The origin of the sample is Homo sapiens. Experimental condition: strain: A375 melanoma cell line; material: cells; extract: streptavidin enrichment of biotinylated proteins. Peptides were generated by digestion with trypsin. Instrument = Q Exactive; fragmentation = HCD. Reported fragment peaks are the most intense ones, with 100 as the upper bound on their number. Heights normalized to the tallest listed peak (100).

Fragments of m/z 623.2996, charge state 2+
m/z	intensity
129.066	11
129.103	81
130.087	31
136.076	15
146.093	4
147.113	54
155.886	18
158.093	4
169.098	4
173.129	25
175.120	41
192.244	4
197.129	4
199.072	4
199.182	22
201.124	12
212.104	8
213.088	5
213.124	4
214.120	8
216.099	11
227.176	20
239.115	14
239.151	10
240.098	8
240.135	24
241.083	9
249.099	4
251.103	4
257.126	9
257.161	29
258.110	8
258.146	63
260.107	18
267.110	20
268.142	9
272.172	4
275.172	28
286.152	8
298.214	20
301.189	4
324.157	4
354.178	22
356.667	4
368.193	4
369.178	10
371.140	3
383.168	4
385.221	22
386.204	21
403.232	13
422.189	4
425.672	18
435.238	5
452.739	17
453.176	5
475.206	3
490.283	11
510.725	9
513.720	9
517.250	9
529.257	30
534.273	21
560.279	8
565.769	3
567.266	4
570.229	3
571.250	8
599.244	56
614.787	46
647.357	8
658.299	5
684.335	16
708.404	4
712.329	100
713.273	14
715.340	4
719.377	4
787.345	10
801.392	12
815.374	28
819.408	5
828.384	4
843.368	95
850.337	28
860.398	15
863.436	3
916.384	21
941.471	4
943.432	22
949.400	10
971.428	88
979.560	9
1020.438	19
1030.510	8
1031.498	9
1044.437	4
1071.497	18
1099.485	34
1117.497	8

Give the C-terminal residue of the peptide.
K = lysine.

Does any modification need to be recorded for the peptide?
Yep: cyclisation to pyroglutamate on the N-terminus.

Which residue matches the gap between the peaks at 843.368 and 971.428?
The gap amounts to 128.060; the matching residue is glutamine (Q) at residue mass 128.059.

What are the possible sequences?
- (pyro)-QRDSEIMQQK [99%]

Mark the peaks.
{"129.103": "y1-H2O", "130.087": "y1-NH3", "147.113": "y1", "257.126": "int QQ", "257.161": "y2-H2O", "258.146": "y2-NH3", "260.107": "int MQ", "268.142": "b2", "275.172": "y2", "356.667": "b6^2", "383.168": "b3", "385.221": "y3-H2O", "386.204": "y3-NH3", "403.232": "y3", "422.189": "b7^2", "453.176": "b4-NH3", "517.250": "y4-NH3", "534.273": "y4", "571.250": "a5", "599.244": "b5", "614.787": "parent-NH3^2", "647.357": "y5", "684.335": "a6", "712.329": "b6", "815.374": "a7", "843.368": "b7", "863.436": "y7", "943.432": "a8", "971.428": "b8", "1071.497": "a9", "1099.485": "b9"}

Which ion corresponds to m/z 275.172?
mz=275.172; ion=y2; description=the last 2 residues (QK), charge 1+

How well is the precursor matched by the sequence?
theoretical_mz=623.2982; error=+2.2 ppm.

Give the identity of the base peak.
The peak at m/z 712.329 belongs to b6, i.e. the first 6 residues (QRDSEI), charge 1+.